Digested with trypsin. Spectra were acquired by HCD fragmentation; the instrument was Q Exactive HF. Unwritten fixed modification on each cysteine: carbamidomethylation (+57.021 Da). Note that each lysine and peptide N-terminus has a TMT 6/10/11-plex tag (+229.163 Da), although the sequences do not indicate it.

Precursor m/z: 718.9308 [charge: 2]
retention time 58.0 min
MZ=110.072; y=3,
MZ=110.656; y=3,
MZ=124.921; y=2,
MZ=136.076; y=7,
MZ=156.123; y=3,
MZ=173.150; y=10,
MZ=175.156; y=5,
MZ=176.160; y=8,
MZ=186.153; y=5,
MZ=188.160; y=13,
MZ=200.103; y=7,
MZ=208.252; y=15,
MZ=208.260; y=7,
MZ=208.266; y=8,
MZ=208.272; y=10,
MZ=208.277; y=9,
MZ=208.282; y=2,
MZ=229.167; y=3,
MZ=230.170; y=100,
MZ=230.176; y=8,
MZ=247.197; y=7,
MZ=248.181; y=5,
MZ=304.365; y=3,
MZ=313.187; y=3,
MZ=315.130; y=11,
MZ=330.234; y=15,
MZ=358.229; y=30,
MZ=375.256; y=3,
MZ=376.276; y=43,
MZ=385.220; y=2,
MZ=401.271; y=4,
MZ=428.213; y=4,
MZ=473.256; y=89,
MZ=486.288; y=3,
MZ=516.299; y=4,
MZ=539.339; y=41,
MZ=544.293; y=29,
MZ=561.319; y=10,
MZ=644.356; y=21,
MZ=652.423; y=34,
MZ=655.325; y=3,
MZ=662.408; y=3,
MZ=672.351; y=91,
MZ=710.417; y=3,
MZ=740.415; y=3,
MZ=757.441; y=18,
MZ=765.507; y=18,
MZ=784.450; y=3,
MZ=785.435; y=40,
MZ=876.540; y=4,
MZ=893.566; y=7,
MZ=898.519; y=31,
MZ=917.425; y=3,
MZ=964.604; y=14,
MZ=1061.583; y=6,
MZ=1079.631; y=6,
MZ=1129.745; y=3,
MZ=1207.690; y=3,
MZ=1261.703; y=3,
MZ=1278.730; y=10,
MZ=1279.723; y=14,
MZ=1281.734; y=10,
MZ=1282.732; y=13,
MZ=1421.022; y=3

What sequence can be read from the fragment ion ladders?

Precursor at m/z 718.9308 and 2+, hence neutral mass 1435.847 Da.

y ions read from the C-terminal end; the starting point is water plus a proton (19.018):
y1 376.276: +357.258 = K(+229.16)
y2 539.339: +163.063 = Y
y3 652.423: +113.084 = L/I
y4 765.507: +113.084 = L/I
y5 893.566: +128.059 = Q
y6 964.604: +71.038 = A
y7 1079.631: +115.027 = D
Remaining mass between the last y ion and MH+: 357.22 = Q with the terminal +229.16

b ions: N-terminus first, starting mass one proton (1.007):
b1 358.229: +357.222 = Q with the terminal +229.16
b2 473.256: +115.027 = D
b3 544.293: +71.037 = A
b4 672.351: +128.058 = Q
b5 785.435: +113.084 = L/I
b6 898.519: +113.084 = L/I
b7 1061.583: +163.064 = Y
MH+ minus water minus the last b ion: 357.26 = K(+229.16)

The match is the peptide QDAQILYK. Its calculated mass is 1435.844 Da. Telling L from I takes more than these masses.

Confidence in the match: confident
Fragment assignments: immonium Y = 136.08, internal AQ = 200.10, tag ion = 230.17, internal AQI = 313.19, internal DAQ = 315.13, a1 = 330.23, b1 = 358.23, y1 = 376.28, internal DAQI = 428.21, b2 = 473.26, a3 = 516.30, y2 = 539.34, b3 = 544.29, a4 = 644.36, y3 = 652.42, b4-NH3 = 655.33, b4 = 672.35, parent-NH3²⁺ = 710.42, a5 = 757.44, y4 = 765.51, b5 = 785.44, y5-NH3 = 876.54, y5 = 893.57, b6 = 898.52, y6 = 964.60, b7 = 1061.58, y7 = 1079.63